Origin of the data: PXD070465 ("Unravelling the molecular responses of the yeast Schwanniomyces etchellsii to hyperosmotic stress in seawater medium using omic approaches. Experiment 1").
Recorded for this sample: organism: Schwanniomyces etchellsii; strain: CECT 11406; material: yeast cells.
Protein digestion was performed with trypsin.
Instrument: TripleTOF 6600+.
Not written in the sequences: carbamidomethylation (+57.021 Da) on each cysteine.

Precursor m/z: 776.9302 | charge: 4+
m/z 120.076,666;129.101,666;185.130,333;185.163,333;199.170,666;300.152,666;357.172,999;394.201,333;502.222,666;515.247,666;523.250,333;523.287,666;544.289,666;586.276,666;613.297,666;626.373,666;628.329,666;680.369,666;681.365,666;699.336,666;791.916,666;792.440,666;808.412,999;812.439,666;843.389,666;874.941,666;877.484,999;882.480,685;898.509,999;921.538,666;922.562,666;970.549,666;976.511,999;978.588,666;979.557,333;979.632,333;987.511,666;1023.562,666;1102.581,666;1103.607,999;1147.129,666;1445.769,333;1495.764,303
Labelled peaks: 680.369 is y6, 808.412 is y8 +GA, 1103.607 is y21++, 1147.129 is y22++ +S, 185.130 is b2 +IA, 300.152 is b3 +D, 628.329 is b7, 812.439 is b9 +AL, 129.101 is y1-H2O, 792.440 is y16-H2O++, 681.365 is b8-H2O
Ranking: {"IADSGLAALSYSQLLRPGVTLGLGASFDALK": "toss-up"}